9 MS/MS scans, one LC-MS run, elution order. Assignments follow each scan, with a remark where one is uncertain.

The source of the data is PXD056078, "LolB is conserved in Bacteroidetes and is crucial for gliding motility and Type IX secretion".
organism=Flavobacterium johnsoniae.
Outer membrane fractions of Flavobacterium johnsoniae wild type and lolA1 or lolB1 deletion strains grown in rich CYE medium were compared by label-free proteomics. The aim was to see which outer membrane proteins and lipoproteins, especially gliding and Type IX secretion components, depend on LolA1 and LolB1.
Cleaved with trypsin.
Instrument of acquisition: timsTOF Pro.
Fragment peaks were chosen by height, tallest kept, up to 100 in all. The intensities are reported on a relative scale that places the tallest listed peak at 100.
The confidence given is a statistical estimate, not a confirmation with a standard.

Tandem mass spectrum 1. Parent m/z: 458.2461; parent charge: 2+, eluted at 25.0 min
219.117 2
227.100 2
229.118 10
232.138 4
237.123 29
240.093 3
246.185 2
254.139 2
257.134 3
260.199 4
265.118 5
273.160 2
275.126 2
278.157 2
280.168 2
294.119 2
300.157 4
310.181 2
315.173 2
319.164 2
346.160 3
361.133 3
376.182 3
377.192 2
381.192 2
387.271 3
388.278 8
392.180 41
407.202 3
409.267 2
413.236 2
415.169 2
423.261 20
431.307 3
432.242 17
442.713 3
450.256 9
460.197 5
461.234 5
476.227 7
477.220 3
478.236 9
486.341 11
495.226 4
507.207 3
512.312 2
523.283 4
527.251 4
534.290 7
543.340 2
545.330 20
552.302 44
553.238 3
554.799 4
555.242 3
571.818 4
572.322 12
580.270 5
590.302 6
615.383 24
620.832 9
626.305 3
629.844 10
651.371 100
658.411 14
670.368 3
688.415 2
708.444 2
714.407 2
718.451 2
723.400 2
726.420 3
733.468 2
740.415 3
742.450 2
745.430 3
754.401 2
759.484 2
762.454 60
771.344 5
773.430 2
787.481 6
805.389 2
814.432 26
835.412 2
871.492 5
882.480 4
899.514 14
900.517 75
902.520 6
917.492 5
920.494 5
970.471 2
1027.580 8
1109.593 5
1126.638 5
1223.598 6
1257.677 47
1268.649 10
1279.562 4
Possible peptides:
- TYVEYIK (95%)
Cleavages seen: 5 of 6
Taxon: Flavobacterium johnsoniae
Order taken from the database: I6-K7
Marked peaks: a2 = 237.123 | y2 = 260.199 | b2 = 265.118 | int YVE = 392.180 | y3 = 423.261 | y4-H2O = 534.290 | y4 = 552.302 | int YVEY = 555.242 | y5 = 651.371 | y6 = 814.432
Probably co-isolated: INDKHFEVVIR/3 at m/z 457.26, with y3 = 387.271 | y4 = 486.341 | y5 = 615.383 | y6 = 762.454 | y7 = 899.514

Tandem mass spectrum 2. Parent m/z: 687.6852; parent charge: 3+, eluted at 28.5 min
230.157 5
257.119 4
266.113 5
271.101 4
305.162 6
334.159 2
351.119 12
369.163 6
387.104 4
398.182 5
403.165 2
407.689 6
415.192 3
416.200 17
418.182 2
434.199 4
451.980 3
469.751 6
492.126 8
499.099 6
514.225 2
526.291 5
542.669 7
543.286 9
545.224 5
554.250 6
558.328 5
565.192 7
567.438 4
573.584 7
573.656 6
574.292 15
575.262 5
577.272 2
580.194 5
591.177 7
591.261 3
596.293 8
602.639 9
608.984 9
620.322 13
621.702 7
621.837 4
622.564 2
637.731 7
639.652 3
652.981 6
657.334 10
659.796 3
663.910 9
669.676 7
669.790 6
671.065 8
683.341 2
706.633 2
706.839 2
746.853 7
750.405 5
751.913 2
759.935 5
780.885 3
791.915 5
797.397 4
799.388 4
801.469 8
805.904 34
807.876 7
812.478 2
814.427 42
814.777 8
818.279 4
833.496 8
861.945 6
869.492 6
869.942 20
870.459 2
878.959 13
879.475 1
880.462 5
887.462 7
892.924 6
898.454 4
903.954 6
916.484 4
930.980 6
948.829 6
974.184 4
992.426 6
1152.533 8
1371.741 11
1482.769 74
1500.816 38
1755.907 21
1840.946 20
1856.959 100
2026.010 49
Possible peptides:
- GFTQQQEQAEIFKEHIK (99%)
Cleavages seen: 8 of 16
Taxon: Flavobacterium johnsoniae
Order taken from the database: G1-F2, Q8-I11, F12-K13, E14-K17
Marked peaks: b4-H2O = 416.200 | b4 = 434.199 | int QQQE = 514.225 | y4 = 526.291 | y10++ = 621.837 | y12++ = 750.405 | y6 = 801.469 | y13-NH3++ = 805.904 | y13++ = 814.427 | y14-NH3++ = 869.942 | b15-NH3++ = 892.924 | y11 = 1371.741 | y12-NH3 = 1482.769 | y14 = 1755.907 | y15 = 1856.959

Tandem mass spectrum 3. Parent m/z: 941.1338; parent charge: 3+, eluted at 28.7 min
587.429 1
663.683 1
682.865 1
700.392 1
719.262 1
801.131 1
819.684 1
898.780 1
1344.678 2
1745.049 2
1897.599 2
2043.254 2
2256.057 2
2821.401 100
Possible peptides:
- KPVLKPGENHTYSSGC(+57.02)LLSSPYGAMK (60%)
Marked peaks: b12++ = 682.865 | parent = 2821.401

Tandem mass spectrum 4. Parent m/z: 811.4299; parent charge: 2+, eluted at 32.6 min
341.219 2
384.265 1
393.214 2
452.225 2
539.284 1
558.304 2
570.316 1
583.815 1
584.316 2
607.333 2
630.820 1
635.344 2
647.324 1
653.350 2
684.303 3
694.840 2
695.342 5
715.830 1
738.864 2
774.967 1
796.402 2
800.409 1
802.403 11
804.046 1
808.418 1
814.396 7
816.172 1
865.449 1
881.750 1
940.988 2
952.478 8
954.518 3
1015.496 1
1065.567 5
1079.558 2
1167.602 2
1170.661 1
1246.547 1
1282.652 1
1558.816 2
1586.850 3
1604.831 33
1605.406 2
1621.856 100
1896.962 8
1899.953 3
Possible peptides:
- QVLDTISGLKDNYR (90%)
Cleavages seen: 8 of 13
Order taken from the database: Q1-L3, K10-D11, N12-R14
Marked peaks: b3 = 341.219 | y3 = 452.225 | b5-H2O = 539.284 | y10++ = 583.815 | b6-NH3 = 653.350 | y5 = 695.342 | y6 = 808.418 | y7 = 865.449 | y8 = 952.478 | y9 = 1065.567 | parent = 1621.856

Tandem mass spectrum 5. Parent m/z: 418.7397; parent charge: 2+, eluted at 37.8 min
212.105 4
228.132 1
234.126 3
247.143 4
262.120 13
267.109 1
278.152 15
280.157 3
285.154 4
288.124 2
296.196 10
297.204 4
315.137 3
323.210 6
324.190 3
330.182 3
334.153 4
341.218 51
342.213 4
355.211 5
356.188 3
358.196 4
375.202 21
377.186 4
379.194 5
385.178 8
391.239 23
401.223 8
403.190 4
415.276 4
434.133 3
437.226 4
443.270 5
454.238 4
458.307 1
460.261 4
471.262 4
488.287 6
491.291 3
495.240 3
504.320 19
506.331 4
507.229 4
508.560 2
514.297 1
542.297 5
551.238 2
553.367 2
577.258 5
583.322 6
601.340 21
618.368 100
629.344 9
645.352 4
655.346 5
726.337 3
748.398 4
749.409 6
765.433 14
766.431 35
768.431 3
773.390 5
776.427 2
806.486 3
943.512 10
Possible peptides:
- AFNLLMK (99%)
Cleavages seen: 5 of 6
Order taken from the database: M6-K7
Marked peaks: y2 = 278.152 | int NLL = 341.218 | int FNL = 375.202 | y3 = 391.239 | int FNLL = 488.287 | y4 = 504.320 | b5-NH3 = 542.297 | y5-NH3 = 601.340 | y5 = 618.368 | y6-NH3 = 748.398 | y6 = 765.433

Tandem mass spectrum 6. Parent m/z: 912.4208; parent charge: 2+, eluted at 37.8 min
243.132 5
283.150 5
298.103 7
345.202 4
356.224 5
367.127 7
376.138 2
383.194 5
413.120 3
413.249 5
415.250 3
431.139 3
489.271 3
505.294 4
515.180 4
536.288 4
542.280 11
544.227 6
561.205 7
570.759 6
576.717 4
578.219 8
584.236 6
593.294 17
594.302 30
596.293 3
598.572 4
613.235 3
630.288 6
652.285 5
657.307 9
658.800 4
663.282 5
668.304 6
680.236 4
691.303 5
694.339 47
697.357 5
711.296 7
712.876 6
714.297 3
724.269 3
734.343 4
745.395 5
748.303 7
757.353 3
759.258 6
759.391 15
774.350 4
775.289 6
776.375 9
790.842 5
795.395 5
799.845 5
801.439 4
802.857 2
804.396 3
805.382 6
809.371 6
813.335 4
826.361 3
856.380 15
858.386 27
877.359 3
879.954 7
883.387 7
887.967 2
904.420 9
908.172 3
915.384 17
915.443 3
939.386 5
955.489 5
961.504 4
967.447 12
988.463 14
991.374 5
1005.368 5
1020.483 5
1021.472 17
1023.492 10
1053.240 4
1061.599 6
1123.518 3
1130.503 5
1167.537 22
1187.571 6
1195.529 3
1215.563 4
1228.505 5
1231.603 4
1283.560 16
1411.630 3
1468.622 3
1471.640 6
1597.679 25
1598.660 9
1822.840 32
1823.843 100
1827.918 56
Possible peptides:
- LIEGEDFYYTPEGYK (99%)
Cleavages seen: 9 of 14
Taxon: Flavobacterium johnsoniae
Order taken from the database: P11-K15
Marked peaks: b3 = 356.224 | b5 = 542.280 | y5 = 593.294 | b6 = 657.307 | y6 = 694.339 | b8 = 967.447 | y8 = 1020.483 | b9 = 1130.503 | y9 = 1167.537 | y11 = 1411.630 | y12 = 1468.622 | y13 = 1597.679 | parent = 1823.843

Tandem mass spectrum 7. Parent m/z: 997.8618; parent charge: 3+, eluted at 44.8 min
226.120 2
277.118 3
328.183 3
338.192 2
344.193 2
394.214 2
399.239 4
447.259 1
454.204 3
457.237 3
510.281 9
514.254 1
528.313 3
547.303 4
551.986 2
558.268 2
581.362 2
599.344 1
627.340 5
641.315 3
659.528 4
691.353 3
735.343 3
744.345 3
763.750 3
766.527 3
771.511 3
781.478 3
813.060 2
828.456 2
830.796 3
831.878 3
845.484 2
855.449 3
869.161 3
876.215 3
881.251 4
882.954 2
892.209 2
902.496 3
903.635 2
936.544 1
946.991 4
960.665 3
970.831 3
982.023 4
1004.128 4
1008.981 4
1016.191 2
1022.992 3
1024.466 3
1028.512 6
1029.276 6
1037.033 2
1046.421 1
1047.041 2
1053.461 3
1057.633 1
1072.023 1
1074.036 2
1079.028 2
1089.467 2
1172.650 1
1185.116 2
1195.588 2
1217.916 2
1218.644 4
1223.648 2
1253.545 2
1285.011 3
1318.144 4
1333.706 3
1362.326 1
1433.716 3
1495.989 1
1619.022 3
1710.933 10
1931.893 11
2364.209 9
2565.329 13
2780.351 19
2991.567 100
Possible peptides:
- VLDVEAPLVYAPSKEVSYEGQGLTAVEK (90%)
Cleavages seen: 10 of 27
Taxon: Flavobacterium johnsoniae
Order taken from the database: V1-D3, P7-V9, A11-V16, S17-E19, Q21-L23, T24-K28
Marked peaks: b3 = 328.183 | y5 = 547.303 | a6 = 599.344 | b6 = 627.340 | y12++ = 641.315 | y8-NH3 = 828.456 | y8 = 845.484 | y9 = 902.496 | b9 = 936.544 | y18++ = 946.991 | y19++ = 1028.512 | b19-NH3++ = 1037.033 | b20++ = 1074.036 | y23++ = 1218.644 | b16 = 1710.933 | y24 = 2565.329 | parent = 2991.567

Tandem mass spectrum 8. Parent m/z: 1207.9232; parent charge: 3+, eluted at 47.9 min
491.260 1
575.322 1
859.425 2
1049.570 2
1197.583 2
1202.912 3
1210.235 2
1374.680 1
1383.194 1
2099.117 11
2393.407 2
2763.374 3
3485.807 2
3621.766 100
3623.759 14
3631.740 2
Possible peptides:
- GKPFGTTALVSM(+15.99)SGYVFELYNNPATTGPDVTTGGR (60%)
Marked peaks: y5 = 491.260 | y9 = 859.425 | b26 = 2763.374 | parent = 3621.766

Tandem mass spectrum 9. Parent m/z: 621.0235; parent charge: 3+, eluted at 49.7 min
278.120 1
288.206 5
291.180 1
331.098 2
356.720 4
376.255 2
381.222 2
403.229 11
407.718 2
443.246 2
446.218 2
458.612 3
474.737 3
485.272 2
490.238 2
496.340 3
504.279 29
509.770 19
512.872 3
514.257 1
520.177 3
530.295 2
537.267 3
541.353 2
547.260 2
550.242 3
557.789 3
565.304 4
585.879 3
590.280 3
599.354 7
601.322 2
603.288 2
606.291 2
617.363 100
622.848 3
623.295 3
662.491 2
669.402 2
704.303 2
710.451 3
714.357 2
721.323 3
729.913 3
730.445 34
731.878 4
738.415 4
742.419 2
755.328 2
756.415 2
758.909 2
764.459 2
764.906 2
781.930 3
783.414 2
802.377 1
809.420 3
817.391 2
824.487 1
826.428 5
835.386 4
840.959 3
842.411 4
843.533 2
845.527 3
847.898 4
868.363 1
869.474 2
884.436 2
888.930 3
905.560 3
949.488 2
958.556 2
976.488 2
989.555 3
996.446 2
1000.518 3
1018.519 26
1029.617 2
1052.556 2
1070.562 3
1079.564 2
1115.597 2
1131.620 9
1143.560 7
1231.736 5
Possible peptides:
- AIIKNESFDLILTDLR (99%)
Cleavages seen: 9 of 15
Taxon: Flavobacterium johnsoniae
Order taken from the database: A1-E6, L15-R16
Marked peaks: y2 = 288.206 | y6-H2O++ = 356.720 | y3 = 403.229 | b8-H2O++ = 443.246 | int IKNE = 485.272 | y4 = 504.279 | b9++ = 509.770 | b10-NH3++ = 557.789 | y5-H2O = 599.354 | y5 = 617.363 | b11++ = 622.848 | b6 = 669.402 | b13++ = 729.913 | y6 = 730.445 | b7-H2O = 738.415 | b7 = 756.415 | y7 = 843.533 | y8 = 958.556 | b9-H2O = 1000.518 | b9 = 1018.519 | b10 = 1131.620